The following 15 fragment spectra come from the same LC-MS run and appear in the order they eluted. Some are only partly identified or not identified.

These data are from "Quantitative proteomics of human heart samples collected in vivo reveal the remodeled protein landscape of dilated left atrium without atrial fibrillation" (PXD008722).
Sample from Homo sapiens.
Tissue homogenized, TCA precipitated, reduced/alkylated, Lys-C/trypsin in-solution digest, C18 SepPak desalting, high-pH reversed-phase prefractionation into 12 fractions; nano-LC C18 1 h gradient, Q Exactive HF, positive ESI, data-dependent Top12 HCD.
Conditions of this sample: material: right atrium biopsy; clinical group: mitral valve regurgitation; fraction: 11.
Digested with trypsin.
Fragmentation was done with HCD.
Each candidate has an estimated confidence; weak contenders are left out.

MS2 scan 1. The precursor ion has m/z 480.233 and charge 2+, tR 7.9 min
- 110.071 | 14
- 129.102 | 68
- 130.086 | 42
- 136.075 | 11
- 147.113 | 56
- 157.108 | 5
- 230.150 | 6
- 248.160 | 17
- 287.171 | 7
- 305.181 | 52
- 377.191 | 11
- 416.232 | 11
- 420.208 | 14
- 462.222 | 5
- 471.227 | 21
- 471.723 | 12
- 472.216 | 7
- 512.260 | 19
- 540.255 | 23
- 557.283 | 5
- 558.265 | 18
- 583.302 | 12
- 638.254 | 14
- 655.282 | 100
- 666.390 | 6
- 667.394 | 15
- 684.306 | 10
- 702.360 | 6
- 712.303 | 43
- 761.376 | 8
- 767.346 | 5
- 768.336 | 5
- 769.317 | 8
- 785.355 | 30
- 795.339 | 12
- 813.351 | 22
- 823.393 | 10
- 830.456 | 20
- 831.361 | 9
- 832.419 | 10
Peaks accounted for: 147.11 (y1 +K); 248.16 (y2 +T); 305.18 (y3 +G); 420.21 (y4 +N[Deamidated]); 377.19 (b3 +RGY); 540.26 (b4 +Y); 655.28 (b5 +N[Deamidated]); 712.30 (b6 +G); 813.35 (b7 +T); 129.10 (y1-H2O); 130.09 (y1-NH3); 230.15 (y2-H2O); 287.17 (y3-H2O); 638.25 (b5-NH3); 795.34 (b7-H2O); 512.26 (a4); 684.31 (a6); 785.36 (a7); 471.23 (precursor-H2O^2); 471.72 (precursor-NH3^2); 136.08 (Y immonium)
Best match: RGYYN[Deamidated]GTK - 0.99

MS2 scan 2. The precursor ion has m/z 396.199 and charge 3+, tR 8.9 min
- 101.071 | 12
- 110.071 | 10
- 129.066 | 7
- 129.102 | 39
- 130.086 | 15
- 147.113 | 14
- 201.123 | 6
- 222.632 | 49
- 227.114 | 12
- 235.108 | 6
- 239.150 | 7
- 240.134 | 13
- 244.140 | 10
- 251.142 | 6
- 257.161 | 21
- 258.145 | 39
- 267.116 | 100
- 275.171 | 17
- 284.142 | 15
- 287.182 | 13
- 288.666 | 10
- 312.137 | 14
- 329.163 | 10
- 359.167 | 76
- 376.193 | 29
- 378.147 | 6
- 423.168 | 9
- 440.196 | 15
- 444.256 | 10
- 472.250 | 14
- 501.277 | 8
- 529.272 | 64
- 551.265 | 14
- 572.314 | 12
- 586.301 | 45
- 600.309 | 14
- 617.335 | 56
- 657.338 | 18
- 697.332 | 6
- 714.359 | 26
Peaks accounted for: 147.11 (y1 +K); 275.17 (y2 +Q); 600.31 (y5 +TSH); 244.14 (b2 +SR); 359.17 (b3 +D); 129.10 (y1-H2O); 130.09 (y1-NH3); 257.16 (y2-H2O); 258.15 (y2-NH3); 227.11 (b2-NH3); 101.07 (Q immonium); 110.07 (H immonium)
Best match: SRDEVTSHQK - 0.90

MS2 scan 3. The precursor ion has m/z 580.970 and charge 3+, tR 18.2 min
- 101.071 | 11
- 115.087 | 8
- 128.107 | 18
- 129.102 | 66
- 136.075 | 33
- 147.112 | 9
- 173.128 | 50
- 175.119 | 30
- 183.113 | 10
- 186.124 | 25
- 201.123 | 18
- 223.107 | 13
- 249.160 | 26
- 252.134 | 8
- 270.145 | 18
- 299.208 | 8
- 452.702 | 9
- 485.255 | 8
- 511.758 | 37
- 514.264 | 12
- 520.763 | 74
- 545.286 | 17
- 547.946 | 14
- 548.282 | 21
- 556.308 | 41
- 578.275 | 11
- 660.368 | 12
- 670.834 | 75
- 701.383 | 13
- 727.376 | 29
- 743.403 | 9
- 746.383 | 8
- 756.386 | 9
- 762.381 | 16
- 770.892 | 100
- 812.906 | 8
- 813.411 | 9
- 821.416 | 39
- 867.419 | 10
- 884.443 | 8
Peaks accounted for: 175.12 (y1 +R); 545.29 (y4 +PC[Carbamidomethyl]L); 578.28 (y8^2); 670.83 (y10^2 +GK); 727.38 (y11^2 +L); 485.26 (y11^3); 770.89 (y12^2 +S); 514.26 (y12^3); 821.42 (y13^2 +T); 547.95 (y13^3); 201.12 (b2 +VT); 701.38 (b7); 520.76 (b9^2 +W[Oxidation]H); 762.38 (y12-NH3^2); 812.91 (y13-NH3^2); 183.11 (b2-H2O); 270.15 (b3-H2O); 511.76 (b9-H2O^2); 173.13 (a2); 186.12 (int. GK); 299.21 (int. LGK); 548.28 (y13^3 M+1); 813.41 (y13-NH3^2 M+1)
Best match: VTSLGKDW[Oxidation]HRPC[Carbamidomethyl]LR - 0.70

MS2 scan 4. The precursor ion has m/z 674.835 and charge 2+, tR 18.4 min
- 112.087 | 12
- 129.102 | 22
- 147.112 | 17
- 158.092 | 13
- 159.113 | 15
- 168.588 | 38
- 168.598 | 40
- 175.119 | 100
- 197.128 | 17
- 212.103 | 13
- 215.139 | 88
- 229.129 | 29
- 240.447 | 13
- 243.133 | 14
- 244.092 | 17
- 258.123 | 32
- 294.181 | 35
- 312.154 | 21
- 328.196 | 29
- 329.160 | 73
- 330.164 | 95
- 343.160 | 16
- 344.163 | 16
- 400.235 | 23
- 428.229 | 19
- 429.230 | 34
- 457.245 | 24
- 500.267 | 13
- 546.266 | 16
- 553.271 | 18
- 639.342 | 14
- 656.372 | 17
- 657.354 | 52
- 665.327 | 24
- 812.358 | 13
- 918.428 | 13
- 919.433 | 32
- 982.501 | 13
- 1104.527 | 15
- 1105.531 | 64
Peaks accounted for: 147.11 (y1 +K); 294.18 (y2 +F); 546.27 (y4 +HD); 918.43 (y7 +DEK); 1104.53 (y9 +SV); 243.13 (b2 +EI); 330.16 (b3 +S); 429.23 (b4 +V); 129.10 (y1-H2O); 312.15 (b3-H2O); 215.14 (a2); 919.43 (y7 M+1); 1105.53 (y9 M+1)
Best match: EISVDEKHDFK isolated at M+2 - 0.99

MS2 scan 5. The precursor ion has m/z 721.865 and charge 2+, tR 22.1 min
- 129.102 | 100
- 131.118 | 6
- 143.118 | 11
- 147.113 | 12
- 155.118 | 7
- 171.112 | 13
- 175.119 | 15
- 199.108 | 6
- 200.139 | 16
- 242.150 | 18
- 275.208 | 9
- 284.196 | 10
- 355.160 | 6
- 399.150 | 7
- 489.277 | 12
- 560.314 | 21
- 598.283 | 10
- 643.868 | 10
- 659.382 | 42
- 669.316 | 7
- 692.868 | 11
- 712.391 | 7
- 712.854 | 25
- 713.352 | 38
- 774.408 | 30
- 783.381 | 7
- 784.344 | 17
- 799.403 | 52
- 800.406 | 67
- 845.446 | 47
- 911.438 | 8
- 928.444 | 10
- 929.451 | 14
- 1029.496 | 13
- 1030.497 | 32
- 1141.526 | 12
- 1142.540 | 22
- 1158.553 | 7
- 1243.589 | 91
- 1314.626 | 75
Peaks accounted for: 175.12 (y1 +R); 489.28 (y4 +SLN); 560.31 (y5 +A); 659.38 (y6 +V); 774.41 (y7 +D); 845.45 (y8 +A); 1142.54 (y11 +D[Dehydrated]AE); 1243.59 (y12 +T); 1314.63 (y13 +A); 200.14 (b2 +KA); 598.28 (b6); 669.32 (b7 +A); 784.34 (b8 +D); 712.85 (precursor-H2O^2); 713.35 (precursor-NH3^2); 143.12 (int. VA-CO); 171.11 (int. VA); 399.15 (int. TD[Dehydrated]AE)
Best match: KATD[Dehydrated]AEADVASLNR - 0.75; alternatively KATDAE[Dehydrated]ADVASLNR - 0.15
Too few site-determining ions to place the modification firmly.

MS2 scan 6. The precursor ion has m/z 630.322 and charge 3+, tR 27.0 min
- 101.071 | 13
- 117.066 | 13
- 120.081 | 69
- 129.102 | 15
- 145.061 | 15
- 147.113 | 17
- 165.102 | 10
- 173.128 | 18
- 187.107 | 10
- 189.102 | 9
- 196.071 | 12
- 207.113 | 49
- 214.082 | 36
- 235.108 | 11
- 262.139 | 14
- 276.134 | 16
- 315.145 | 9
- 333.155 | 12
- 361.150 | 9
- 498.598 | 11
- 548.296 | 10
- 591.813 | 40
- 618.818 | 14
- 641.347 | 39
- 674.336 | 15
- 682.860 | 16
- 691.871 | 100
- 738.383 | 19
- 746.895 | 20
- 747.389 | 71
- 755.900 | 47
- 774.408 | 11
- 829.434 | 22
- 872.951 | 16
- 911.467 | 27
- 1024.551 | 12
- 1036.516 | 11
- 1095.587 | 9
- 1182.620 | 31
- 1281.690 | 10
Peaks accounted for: 147.11 (y1 +K); 262.14 (y2 +N[Deamidated]); 774.41 (y6); 911.47 (y7 +H); 1024.55 (y8 +L); 1095.59 (y9 +A); 548.30 (y9^2); 1182.62 (y10 +S); 591.81 (y10^2); 1281.69 (y11 +V); 641.35 (y11^2); 691.87 (y12^2 +T); 755.90 (y13^2 +Q); 829.43 (y14^2 +F); 872.95 (y15^2 +S); 145.06 (b2 +GS); 129.10 (y1-H2O); 682.86 (y12-H2O^2); 746.90 (y13-H2O^2); 747.39 (y13-NH3^2); 214.08 (b3-H2O); 361.15 (b4-H2O); 117.07 (a2); 187.11 (int. VS); 207.11 (int. SF-CO); 235.11 (int. SF); 276.13 (int. FQ); 101.07 (Q immonium); 120.08 (F immonium)
Best match: GSSFQTVSALHRENLN[Deamidated]K - 0.95

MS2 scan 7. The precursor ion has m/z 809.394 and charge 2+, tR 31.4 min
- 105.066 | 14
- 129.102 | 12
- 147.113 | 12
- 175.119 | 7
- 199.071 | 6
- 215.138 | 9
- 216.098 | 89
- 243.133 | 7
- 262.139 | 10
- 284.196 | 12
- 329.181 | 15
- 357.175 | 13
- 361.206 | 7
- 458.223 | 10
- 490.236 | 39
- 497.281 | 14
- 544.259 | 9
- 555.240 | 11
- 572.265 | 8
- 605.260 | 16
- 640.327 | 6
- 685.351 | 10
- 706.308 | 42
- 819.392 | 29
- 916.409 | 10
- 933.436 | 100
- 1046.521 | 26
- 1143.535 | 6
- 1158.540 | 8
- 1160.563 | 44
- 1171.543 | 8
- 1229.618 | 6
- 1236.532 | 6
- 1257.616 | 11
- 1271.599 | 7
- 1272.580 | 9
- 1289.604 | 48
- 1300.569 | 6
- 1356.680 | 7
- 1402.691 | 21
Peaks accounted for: 175.12 (y1 +R); 490.24 (y5); 605.26 (y6 +N[Deamidated]); 706.31 (y7 +T); 819.39 (y8 +L); 933.44 (y9 +N); 1046.52 (y10 +I); 1160.56 (y11 +N); 1289.60 (y12 +E); 1402.69 (y13 +I); 216.10 (b2 +SQ); 329.18 (b3 +I); 458.22 (b4 +E); 572.27 (b5 +N); 685.35 (b6 +I); 916.41 (y9-NH3); 1143.54 (y11-NH3); 1271.60 (y12-H2O); 1272.58 (y12-NH3); 199.07 (b2-NH3); 555.24 (b5-NH3); 215.14 (int. LT); 243.13 (int. IE); 357.18 (int. IEN)
Best match: SQIENINLTN[Deamidated]GSNGR - 0.99

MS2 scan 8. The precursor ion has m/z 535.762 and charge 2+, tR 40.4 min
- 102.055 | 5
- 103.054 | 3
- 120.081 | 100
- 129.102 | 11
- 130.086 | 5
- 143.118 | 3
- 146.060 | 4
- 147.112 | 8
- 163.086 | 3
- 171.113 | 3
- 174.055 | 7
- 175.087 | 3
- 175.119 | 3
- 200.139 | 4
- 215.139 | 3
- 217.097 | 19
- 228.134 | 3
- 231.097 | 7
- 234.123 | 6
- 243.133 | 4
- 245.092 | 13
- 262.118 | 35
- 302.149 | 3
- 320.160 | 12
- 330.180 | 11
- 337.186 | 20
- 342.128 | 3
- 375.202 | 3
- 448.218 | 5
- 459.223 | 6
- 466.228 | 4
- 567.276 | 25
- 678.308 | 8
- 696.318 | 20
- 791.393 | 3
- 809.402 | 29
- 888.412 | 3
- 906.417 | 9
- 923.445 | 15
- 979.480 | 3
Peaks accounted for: 147.11 (y1 +K); 337.19 (y2 +W[Trp->Kynurenin]); 466.23 (y3 +E); 567.28 (y4 +T); 696.32 (y5 +E); 809.40 (y6 +L); 923.45 (y7 +N); 262.12 (b2 +FN); 375.20 (b3 +L); 129.10 (y1-H2O); 130.09 (y1-NH3); 320.16 (y2-NH3); 448.22 (y3-H2O); 678.31 (y5-H2O); 791.39 (y6-H2O); 245.09 (b2-NH3); 234.12 (a2); 200.14 (int. NL-CO); 215.14 (int. LE-CO); 228.13 (int. NL); 231.10 (int. ET); 243.13 (int. LE); 102.06 (E immonium); 120.08 (F immonium)
Best match: FNLETEW[Trp->Kynurenin]K - 0.90

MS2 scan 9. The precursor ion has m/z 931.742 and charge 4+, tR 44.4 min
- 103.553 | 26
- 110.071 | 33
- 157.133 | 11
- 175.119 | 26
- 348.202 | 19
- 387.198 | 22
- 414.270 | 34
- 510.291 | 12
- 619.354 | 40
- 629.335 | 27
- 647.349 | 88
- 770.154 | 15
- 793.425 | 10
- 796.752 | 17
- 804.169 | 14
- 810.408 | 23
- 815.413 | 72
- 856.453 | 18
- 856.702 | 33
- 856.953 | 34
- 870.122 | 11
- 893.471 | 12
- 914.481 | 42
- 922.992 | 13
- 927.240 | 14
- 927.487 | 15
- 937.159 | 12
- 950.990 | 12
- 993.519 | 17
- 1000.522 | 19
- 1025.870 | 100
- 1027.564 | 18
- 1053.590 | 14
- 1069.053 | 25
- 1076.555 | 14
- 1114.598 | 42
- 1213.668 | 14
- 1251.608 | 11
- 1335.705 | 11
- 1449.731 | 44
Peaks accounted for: 175.12 (y1 +R); 387.20 (y3 +PD); 629.34 (y5 +NK); 815.41 (y6 +W); 914.48 (y7 +V); 1027.56 (y8 +L); 1114.60 (y9 +S); 1213.67 (y10 +V); 893.47 (y15^2); 950.99 (y16^2 +D); 1000.52 (y17^2 +V); 1069.05 (y18^2 +H); 993.52 (y26^3); 1025.87 (y27^3 +P); 856.45 (y30^4 +PLH); 510.29 (b5); 647.35 (b6 +H); 1335.71 (b13); 793.43 (b15^2 +LH); 870.12 (b24^3); 157.13 (a2); 619.35 (a6); 348.20 (int. PLH); 110.07 (H immonium); 856.70 (y30^4 M+1); 856.95 (y30^4 M+2)
Best match: ALDPLHPPGPPKDLHHVDVDKTEVSLVWNKPDR isolated at M+2 - 0.99

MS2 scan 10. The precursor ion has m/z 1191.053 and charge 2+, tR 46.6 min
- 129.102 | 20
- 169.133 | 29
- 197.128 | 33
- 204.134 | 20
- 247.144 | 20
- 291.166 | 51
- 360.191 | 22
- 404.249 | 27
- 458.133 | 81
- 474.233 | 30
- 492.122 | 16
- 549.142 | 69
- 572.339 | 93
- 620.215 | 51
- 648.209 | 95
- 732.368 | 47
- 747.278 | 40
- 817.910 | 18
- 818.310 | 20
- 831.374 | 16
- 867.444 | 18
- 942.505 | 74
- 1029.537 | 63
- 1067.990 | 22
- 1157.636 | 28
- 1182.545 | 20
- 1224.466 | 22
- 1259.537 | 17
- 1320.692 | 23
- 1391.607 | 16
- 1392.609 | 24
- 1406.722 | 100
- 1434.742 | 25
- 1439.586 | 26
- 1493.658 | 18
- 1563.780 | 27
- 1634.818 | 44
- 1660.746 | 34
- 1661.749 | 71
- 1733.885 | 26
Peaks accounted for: 1392.61 (y12); 1493.66 (y13 +T); 1661.75 (y15 +PA); 831.37 (y15^2); 1067.99 (y19^2); 247.14 (b2 +VF); 129.10 (y1-H2O); 1182.55 (precursor-NH3^2)
Best match: VFPVYNPATGEQ[Deamidated]VC[Carbamidomethyl]EVQEADK - 0.30; alternatively VFPVYNPATGEQVC[Carbamidomethyl]EVQ[Deamidated]EADK - 0.25
Too few site-determining ions to place the modification firmly.

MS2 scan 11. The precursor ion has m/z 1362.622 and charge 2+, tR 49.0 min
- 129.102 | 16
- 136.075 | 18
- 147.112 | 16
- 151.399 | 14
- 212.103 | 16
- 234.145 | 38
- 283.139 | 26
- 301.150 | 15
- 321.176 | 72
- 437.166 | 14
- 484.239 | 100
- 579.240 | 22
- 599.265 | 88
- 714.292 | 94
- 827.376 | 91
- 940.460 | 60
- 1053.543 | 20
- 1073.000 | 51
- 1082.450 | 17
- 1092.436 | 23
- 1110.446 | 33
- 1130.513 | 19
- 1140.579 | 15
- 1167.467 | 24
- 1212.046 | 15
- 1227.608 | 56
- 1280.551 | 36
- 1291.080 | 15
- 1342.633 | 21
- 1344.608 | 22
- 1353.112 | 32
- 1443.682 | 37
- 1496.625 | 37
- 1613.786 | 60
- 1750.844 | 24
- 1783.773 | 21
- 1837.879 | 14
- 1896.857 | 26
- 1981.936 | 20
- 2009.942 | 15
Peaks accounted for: 147.11 (y1 +K); 234.15 (y2 +S); 321.18 (y3 +S); 484.24 (y4 +Y); 599.27 (y5 +D); 714.29 (y6 +D); 827.38 (y7 +L); 940.46 (y8 +L); 1053.54 (y9 +L); 1140.58 (y10 +S); 1227.61 (y11 +S); 1342.63 (y12 +D); 1443.68 (y13 +T); 1613.79 (y15 +GL); 1750.84 (y16 +H); 1837.88 (y17 +S); 1981.94 (y19 +GS); 1073.00 (y20^2 +Y); 1130.51 (y21^2 +D); 1212.05 (y22^2 +Y); 1291.08 (y24^2 +SA); 301.15 (b4); 579.24 (b6 +YD); 1110.45 (b11); 1167.47 (b12 +G); 1280.55 (b13 +L); 1496.63 (b15 +TD); 1783.77 (b18 +SSL); 1896.86 (b19 +L); 2009.94 (b20 +L); 129.10 (y1-H2O); 212.10 (b3-H2O); 283.14 (b4-H2O); 1092.44 (b11-H2O); 1082.45 (a11); 1353.11 (precursor-H2O^2); 437.17 (int. SAYD); 136.08 (Y immonium)
Best match: AASAYDYGSSHGLTDSSLLLDDYSSK isolated at M+1 - 0.99

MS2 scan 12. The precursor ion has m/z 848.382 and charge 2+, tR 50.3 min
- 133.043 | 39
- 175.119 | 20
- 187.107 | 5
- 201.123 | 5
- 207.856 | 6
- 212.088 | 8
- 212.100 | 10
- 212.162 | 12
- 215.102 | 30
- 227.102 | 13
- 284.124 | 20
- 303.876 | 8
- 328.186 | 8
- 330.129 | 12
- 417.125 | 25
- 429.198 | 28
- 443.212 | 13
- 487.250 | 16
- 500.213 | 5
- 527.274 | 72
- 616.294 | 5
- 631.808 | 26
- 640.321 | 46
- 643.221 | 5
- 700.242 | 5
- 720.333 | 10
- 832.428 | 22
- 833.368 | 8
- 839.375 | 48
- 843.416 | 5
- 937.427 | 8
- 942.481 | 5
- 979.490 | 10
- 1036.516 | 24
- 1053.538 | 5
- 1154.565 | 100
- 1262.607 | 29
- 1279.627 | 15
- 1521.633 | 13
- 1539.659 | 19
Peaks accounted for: 175.12 (y1 +R); 1053.54 (y10); 527.27 (y10^2); 1279.63 (y12 +PE); 640.32 (y12^2); 720.33 (y13^2 +C[Carbamidomethyl]); 417.13 (b3 +C[Pyro-carbamidomethyl]LC[Carbamidomethyl]); 643.22 (b5 +PE); 700.24 (b6 +G); 1521.63 (b14); 832.43 (y8-NH3); 979.49 (y9-NH3); 1036.52 (y10-NH3); 1262.61 (y12-NH3); 631.81 (y12-NH3^2); 839.38 (precursor-H2O^2); 201.12 (int. SL); 227.10 (int. PE); 284.12 (int. PEG); 500.21 (int. LC[Carbamidomethyl]PE); 133.04 (C(cam) immonium)
Best match: C[Pyro-carbamidomethyl]LC[Carbamidomethyl]PEGFSLSSSGRR - 0.40

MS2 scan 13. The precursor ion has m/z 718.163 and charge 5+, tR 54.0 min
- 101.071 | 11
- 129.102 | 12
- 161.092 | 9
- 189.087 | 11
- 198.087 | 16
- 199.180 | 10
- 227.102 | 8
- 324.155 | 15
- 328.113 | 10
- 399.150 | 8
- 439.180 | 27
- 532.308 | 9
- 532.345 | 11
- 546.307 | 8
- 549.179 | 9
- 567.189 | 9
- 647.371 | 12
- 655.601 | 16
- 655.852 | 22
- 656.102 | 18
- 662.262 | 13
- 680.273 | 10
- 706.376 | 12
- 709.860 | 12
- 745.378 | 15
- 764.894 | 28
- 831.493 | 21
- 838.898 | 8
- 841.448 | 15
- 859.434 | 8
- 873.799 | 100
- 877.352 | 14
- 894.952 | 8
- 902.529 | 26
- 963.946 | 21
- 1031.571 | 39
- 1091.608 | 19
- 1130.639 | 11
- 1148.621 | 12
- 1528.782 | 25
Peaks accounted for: 532.35 (y5); 647.37 (y6 +D); 831.49 (y8 +LA); 902.53 (y9 +A); 1031.57 (y10 +E); 1130.64 (y11 +V); 1528.78 (y15); 764.89 (y15^2); 1148.62 (y23^2); 841.45 (y25^3 +PE); 873.80 (y26^3 +P); 189.09 (b2 +TS); 567.19 (b5 +MC[Carbamidomethyl]S); 680.27 (b6 +I); 129.10 (y1-H2O); 549.18 (b5-H2O); 662.26 (b6-H2O); 877.35 (b8-H2O); 161.09 (a2); 227.10 (int. PE); 324.16 (int. PPE); 328.11 (int. PDD); 399.15 (int. PDDA); 101.07 (Q immonium)
Best match: TSMC[Carbamidomethyl]SIQSAPPEPATLKGTVPDDAVEALADSLGKK isolated at M+2 - 0.90

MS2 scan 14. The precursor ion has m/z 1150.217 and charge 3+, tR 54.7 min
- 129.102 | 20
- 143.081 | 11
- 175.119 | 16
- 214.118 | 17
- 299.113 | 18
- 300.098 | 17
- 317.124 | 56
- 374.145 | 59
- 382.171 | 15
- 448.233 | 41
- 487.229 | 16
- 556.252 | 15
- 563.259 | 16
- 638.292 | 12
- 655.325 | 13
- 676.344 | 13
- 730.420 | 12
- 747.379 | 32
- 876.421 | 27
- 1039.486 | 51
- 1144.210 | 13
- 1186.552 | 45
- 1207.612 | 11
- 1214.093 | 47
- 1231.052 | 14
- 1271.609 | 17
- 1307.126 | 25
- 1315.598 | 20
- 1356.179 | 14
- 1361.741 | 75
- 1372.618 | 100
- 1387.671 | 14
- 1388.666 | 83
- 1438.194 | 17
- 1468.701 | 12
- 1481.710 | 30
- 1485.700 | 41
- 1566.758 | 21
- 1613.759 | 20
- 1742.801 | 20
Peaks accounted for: 175.12 (y1 +R); 448.23 (y3 +C[Carbamidomethyl]L); 563.26 (y4 +D); 676.34 (y5 +L); 747.38 (y6 +A); 876.42 (y7 +E); 1039.49 (y8 +Y); 1186.55 (y9 +F); 1315.60 (y10 +E); 1372.62 (y11 +G); 1485.70 (y12 +L); 1613.76 (y13 +Q); 1742.80 (y14 +E); 1214.09 (y20^2); 1271.61 (y21^2 +D); 1307.13 (y22^2 +A); 1388.67 (y23^2 +Y); 1438.19 (y24^2 +V); 1481.71 (y25^2 +S); 1566.76 (y27^2 +GL); 317.12 (b2 +NW[Oxidation]); 374.15 (b3 +G); 487.23 (b4 +L); 299.11 (b2-H2O); 300.10 (b2-NH3); 556.25 (b5-H2O); 655.33 (b6-H2O); 1144.21 (precursor-H2O^3)
Best match: NW[Oxidation]GLSVYADKPETTKEQLGEFYEALDC[Carbamidomethyl]LR - 0.75

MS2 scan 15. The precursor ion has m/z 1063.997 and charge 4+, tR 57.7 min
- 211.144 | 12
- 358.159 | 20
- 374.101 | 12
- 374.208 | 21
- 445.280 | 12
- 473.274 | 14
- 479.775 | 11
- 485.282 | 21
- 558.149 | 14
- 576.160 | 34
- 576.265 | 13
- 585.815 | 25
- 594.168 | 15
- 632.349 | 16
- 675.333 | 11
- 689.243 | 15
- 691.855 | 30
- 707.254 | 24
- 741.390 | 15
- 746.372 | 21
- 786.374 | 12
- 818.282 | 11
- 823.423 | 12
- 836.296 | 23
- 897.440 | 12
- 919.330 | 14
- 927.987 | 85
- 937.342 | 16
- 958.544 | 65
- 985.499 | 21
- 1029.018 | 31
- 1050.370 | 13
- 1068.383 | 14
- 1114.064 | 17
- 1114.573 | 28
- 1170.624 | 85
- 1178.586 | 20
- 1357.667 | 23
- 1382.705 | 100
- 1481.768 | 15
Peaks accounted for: 485.28 (y4); 632.35 (y5 +F); 958.54 (y8 +PTK); 479.78 (y8^2); 1170.62 (y10 +PD); 585.82 (y10^2); 1382.71 (y12 +PD); 691.86 (y12^2); 1481.77 (y13 +V); 741.39 (y13^2); 927.99 (y16^2 +PLY); 985.50 (y17^2 +D); 1029.02 (y18^2 +S); 1114.06 (y20^2 +VA); 1178.59 (y21^2 +E); 594.17 (b5); 707.25 (b6 +I); 836.30 (b7 +E); 937.34 (b8 +T); 1068.38 (b9 +M); 374.10 (b3-H2O); 576.16 (b5-H2O); 689.24 (b6-H2O); 818.28 (b7-H2O); 919.33 (b8-H2O); 1050.37 (b9-H2O); 211.14 (int. PL); 358.16 (int. DIE); 374.21 (int. PLY); 473.27 (int. PLYV); 1114.57 (y20^2 M+1)
Best match: EM[Oxidation]DSDIETMQQTIEDLEVASDPLYVPDPDPTKFPVNR isolated at M+2 - 0.90